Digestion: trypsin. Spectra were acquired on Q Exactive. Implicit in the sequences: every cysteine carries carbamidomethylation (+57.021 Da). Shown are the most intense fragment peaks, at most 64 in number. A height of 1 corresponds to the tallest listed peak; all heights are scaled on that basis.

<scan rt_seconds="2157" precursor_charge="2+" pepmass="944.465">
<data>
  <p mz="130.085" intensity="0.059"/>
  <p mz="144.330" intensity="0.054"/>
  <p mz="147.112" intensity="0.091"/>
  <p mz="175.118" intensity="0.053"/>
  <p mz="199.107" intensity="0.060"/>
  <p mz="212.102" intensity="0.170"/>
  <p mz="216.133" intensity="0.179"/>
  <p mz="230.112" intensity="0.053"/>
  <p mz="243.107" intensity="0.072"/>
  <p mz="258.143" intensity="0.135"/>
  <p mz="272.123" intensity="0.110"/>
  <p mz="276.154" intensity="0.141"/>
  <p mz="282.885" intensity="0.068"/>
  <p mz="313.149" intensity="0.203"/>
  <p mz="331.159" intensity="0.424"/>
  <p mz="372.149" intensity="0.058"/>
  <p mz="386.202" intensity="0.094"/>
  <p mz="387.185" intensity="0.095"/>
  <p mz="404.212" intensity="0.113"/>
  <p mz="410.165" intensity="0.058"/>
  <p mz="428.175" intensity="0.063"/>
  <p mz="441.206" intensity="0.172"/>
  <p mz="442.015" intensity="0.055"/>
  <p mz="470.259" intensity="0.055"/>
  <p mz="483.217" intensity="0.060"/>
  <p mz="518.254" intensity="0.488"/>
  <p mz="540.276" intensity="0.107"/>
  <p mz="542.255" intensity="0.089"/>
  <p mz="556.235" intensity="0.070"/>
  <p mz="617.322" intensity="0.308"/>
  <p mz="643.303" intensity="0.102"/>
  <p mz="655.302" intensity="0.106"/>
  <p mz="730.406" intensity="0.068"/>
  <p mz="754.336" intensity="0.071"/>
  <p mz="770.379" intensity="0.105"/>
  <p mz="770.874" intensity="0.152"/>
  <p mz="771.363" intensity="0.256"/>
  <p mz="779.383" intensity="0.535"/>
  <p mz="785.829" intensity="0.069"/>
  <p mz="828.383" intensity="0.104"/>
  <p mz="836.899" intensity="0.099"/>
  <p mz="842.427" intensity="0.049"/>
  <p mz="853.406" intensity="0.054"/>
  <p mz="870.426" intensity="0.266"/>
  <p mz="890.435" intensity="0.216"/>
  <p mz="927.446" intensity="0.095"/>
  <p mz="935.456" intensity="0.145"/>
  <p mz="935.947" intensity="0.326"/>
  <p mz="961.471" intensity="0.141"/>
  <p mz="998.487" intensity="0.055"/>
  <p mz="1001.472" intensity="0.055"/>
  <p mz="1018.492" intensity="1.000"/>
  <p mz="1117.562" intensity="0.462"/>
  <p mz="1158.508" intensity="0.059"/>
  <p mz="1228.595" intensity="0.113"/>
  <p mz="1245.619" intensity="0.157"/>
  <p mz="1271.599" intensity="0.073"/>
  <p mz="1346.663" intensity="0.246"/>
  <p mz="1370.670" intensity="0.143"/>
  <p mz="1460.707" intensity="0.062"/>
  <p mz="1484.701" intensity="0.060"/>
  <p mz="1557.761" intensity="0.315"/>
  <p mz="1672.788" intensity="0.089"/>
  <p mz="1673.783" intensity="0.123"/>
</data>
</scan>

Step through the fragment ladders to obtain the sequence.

The precursor, m/z 944.465 with charge state 2+, has neutral mass 1886.915 Da.

Starting from water plus a proton (19.018), the y series reads from the C-terminus:
y1 147.112: +128.094 = K
y2 276.154: +129.042 = E
y3 404.212: +128.058 = Q
y4 518.254: +114.042 = N
y5 617.322: +99.068 = V
y6 730.406: +113.084 = L/I
y7 890.435: +160.029 = C(+57.02)
y8 961.471: +71.036 = A
y9 1018.492: +57.021 = G
y10 1117.562: +99.070 = V
y11 1245.619: +128.057 = Q
y12 1346.663: +101.044 = T
y13 1460.707: +114.044 = N
y14 1557.761: +97.054 = P
y15 1672.788: +115.027 = D
Last y -> MH+ (whole peptide): 215.13 = possibly K + S

b ladder, starting at 1.007 for a proton, read from the N-terminus:
b2 216.133: +215.126 = possibly K + S
b3 331.159: +115.026 = D
b5 542.255: +211.096 = possibly N + P
b6 643.303: +101.048 = T
b7 771.363: +128.060 = Q
b8 870.426: +99.063 = V
b9 927.446: +57.020 = G
b10 998.487: +71.041 = A
b11 1158.508: +160.021 = C(+57.02)
b12 1271.599: +113.091 = L/I
b13 1370.670: +99.071 = V
b14 1484.701: +114.031 = N
How far from the last b ion to MH+ minus water? 385.21 = an unresolved gap

What the steps support is (215.126 Da)DPNTQVGACLVNQEK; they leave the rest open. L is written for L/I.

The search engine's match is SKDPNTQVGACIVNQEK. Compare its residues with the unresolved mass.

215.126 Da is SK, whose residues add up to 215.127.
Total: 1886.916 Da calculated, 1886.915 Da from the precursor.

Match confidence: almost certain, 99%
Fragment matches: 130.085 [y1-NH3] | 147.112 [y1] | 199.107 [b2-NH3] | 212.102 [PN internal] | 216.133 [b2] | 230.112 [TQ internal] | 243.107 [NQ internal] | 258.143 [y2-H2O] | 276.154 [y2] | 313.149 [b3-H2O] | 331.159 [b3] | 372.149 [NQE internal] | 386.202 [y3-H2O] | 387.185 [y3-NH3] | 404.212 [y3] | 428.175 [DPNT internal] | 441.206 [PNTQ internal] | 518.254 [y4] | 540.276 [PNTQV internal] | 542.255 [b5] | 617.322 [y5] | 643.303 [b6] | 730.406 [y6] | 754.336 [b7-NH3] | 770.379 [y14-H2O++] | 770.874 [y14-NH3++] | 771.363 [b7] | 779.383 [y14++] | 828.383 [y15-NH3++] | 836.899 [y15++] | 842.427 [a8] | 853.406 [b8-NH3] | 870.426 [b8] | 890.435 [y7] | 927.446 [b9] | 935.456 [precursor-H2O++] | 935.947 [precursor-NH3++] | 961.471 [y8] | 998.487 [b10] | 1001.472 [y9-NH3] | 1018.492 [y9] | 1117.562 [y10] | 1158.508 [b11] | 1228.595 [y11-NH3] | 1245.619 [y11] | 1271.599 [b12] | 1346.663 [y12] | 1370.670 [b13] | 1460.707 [y13] | 1484.701 [b14] | 1557.761 [y14] | 1672.788 [y15] | 1673.783 [y15 M+1]